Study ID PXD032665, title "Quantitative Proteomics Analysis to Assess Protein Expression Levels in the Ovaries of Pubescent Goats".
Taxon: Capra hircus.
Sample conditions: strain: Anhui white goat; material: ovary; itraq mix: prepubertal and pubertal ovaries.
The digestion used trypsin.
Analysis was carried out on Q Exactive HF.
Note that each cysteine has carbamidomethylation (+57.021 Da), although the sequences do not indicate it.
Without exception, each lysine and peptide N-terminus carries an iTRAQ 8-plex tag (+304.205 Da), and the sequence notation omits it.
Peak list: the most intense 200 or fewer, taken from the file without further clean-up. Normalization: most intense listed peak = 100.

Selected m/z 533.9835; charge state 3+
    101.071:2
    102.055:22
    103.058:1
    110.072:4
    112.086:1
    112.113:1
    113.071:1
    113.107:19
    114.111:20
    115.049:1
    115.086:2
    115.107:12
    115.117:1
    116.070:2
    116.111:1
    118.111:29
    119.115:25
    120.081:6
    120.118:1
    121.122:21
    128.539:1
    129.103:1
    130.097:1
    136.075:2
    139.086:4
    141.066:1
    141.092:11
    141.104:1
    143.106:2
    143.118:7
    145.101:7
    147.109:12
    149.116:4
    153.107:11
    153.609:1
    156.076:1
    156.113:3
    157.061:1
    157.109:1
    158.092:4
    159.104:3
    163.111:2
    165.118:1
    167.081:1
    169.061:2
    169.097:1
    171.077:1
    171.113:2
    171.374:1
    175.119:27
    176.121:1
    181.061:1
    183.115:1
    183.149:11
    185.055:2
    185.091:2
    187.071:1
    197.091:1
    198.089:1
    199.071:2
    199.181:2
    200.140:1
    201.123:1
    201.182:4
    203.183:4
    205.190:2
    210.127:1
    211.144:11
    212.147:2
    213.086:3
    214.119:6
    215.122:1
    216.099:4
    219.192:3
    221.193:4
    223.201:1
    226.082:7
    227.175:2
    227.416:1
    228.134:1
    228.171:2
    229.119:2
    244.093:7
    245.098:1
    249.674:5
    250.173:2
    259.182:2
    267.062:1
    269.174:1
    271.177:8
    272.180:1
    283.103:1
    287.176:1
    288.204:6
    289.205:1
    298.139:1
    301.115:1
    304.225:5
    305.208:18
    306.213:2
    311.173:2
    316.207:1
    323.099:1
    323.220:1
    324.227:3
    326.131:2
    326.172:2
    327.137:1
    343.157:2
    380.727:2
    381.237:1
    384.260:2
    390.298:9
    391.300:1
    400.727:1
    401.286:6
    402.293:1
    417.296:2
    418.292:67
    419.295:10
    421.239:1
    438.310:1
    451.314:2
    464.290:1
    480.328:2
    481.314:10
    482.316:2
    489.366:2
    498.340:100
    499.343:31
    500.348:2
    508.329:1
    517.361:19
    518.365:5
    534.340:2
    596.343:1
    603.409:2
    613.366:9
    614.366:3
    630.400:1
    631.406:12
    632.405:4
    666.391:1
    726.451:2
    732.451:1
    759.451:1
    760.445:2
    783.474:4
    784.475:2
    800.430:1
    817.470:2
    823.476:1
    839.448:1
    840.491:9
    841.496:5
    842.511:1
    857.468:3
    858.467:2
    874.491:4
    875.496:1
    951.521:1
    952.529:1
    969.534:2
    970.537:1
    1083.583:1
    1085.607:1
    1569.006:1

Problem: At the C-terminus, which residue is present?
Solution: Arginine, written R.

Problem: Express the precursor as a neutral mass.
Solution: 1598.929 Da; that is (m/z − 1.00728) times 3.

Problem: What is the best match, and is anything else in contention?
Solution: IVNEGGIDPLLR, 99%

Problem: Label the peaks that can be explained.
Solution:
  102.055 imm. E
  103.058 imm. E isotope
  112.086 imm. R-NH3
  113.107 reporter
  114.111 reporter
  115.049 internal-GG
  115.107 reporter
  115.117 reporter
  116.111 reporter
  118.111 reporter
  119.115 reporter
  120.118 reporter
  121.122 reporter
  143.118 internal-GI-CO
  157.109 y1-H2O
  158.092 y1-NH3
  169.061 internal-EG-H2O
  171.113 internal-GI
  175.119 y1
  176.121 y1 isotope
  183.149 internal-PL-CO
  185.091 internal-DP-CO
  187.071 internal-EG
  199.181 internal-LL-CO
  201.123 internal-ID-CO
  211.144 internal-PL
  212.147 internal-PL isotope
  213.086 internal-DP
  214.119 internal-VN
  215.122 internal-VN isotope
  216.099 internal-NE-CO
  226.082 internal-NE-H2O
  227.175 internal-LL
  228.134 internal-GGI
  229.119 internal-ID
  244.093 internal-NE
  245.098 internal-NE isotope
  249.674 y4^2
  250.173 y4^2 isotope
  271.177 y2-NH3
  272.180 y2-NH3 isotope
  283.103 internal-NEG-H2O
  288.204 y2
  289.205 y2 isotope
  301.115 internal-NEG
  324.227 internal-PLL
  326.172 internal-IDP
  384.260 y3-NH3
  390.298 a1
  391.300 a1 isotope
  401.286 y3
  402.293 y3 isotope
  418.292 b1
  419.295 b1 isotope
  480.328 y4-H2O
  481.314 y4-NH3
  482.316 y4-NH3 isotope
  489.366 a2
  498.340 y4
  499.343 y4 isotope
  500.348 y4 2nd isotope
  517.361 b2
  518.365 b2 isotope
  596.343 y5-NH3
  603.409 a3
  613.366 y5
  614.366 y5 isotope
  631.406 b3
  632.405 b3 isotope
  726.451 y6
  732.451 a4
  760.445 b4
  783.474 y7
  784.475 y7 isotope
  817.470 b5
  823.476 y8-NH3
  840.491 y8
  841.496 y8 isotope
  857.468 b6-NH3
  858.467 b6-NH3 isotope
  874.491 b6
  875.496 b6 isotope
  951.521 y9-H2O
  969.534 y9
  970.537 y9 isotope
  1083.583 y10

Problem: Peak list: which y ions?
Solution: y1, y2, y3, y4, y5, y6, y7, y8, y9 and y10.

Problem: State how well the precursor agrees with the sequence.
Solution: By calculation the m/z is 533.9839, which means an error of -0.7 ppm.

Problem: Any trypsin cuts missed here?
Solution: Zero missed sites.